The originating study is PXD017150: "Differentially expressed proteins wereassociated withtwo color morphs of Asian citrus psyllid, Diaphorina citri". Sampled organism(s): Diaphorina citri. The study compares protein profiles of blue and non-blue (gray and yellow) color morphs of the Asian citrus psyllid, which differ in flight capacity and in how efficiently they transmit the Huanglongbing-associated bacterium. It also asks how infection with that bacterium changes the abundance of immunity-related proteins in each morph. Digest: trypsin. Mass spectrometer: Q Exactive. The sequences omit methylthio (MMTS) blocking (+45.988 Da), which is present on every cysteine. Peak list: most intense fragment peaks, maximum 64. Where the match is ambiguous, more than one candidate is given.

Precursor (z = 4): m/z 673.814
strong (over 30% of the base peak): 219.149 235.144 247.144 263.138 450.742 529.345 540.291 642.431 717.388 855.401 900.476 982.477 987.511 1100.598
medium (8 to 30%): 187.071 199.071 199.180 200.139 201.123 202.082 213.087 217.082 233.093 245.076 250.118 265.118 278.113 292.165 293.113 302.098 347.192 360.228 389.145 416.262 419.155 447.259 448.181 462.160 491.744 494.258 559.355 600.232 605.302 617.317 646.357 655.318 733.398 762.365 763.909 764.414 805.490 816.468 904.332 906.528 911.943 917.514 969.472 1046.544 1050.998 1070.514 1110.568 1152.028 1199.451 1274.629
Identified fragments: y4 (540.291); y5 +D (655.318); y8 +PMV (982.477); y8^2 (491.744); y9 +K (1110.568); y12^2 +SYY (762.365); y14^2 +GE (855.401); y15^2 +I (911.943); b2 +VY (263.138); a2 (235.144)
Peptide call: VYESNYNIGESYYKPMVDHLDR
Conf.: 90%
Next best: none close
PTMs: none
Molecular formula: C120H174N30O39S
Calculated monoisotopic mass: 2691.2275 Da
Explained intensity: 26%